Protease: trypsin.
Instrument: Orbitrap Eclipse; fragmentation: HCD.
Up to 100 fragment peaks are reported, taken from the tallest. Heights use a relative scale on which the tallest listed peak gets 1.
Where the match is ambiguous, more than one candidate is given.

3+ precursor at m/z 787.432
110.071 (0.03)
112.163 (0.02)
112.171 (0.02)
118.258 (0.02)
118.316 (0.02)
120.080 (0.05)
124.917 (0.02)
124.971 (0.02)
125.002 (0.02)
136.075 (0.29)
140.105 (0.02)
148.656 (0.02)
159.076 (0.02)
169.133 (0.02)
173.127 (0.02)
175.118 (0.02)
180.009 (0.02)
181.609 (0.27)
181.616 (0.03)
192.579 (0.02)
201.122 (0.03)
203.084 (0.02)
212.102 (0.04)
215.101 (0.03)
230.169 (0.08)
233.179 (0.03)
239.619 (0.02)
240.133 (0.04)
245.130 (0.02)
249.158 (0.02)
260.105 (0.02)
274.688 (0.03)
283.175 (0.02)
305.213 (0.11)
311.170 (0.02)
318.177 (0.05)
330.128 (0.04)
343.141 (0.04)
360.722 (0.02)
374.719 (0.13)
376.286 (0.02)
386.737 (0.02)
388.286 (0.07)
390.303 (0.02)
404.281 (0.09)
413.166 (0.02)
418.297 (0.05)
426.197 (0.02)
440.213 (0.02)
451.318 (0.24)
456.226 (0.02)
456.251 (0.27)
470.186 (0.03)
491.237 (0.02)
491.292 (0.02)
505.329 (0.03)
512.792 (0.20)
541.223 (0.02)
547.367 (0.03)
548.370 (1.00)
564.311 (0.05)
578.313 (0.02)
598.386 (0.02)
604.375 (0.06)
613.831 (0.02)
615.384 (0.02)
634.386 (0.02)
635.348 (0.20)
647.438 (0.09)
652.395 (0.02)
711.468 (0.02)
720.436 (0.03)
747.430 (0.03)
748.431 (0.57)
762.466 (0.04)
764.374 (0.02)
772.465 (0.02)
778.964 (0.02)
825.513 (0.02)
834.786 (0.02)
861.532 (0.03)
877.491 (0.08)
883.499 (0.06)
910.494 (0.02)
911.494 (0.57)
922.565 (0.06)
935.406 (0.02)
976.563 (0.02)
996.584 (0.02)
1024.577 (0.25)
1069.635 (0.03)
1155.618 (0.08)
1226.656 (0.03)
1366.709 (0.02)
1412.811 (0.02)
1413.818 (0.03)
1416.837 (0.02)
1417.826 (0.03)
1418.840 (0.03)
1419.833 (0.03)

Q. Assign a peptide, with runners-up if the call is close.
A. (tmtpro)-VC(cam)ALYIMAGTVDDVPK(tmtpro) - 99%

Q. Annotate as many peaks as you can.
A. 548.370 y2, 748.431 b4, 911.494 b5, 136.075 immonium Y, 1024.577 b6, 451.318 y1, 635.348 b3, 305.213 tag ion, 404.281 b1, 647.438 y3, 877.491 y5, 1155.618 b7, 883.499 a5, 564.311 b2, 330.128 int VDD, 762.466 y4, 201.122 int TV, 720.436 a4, 274.688 y2^2+, 1226.656 b8, 215.101 int VD, 203.084 int MA, 173.127 int TV-CO, 245.130 int IM, 1366.709 b10-H2O, 976.563 y6, 376.286 a1, 996.584 a6, 260.105 int MAG, 159.076 int GT

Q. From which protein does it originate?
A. Malectin (MLEC, Q14165), residues 205 to 220.

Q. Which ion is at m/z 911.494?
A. The peak at m/z 911.494 is b5: the first 5 residues (VCALY), charge 1+.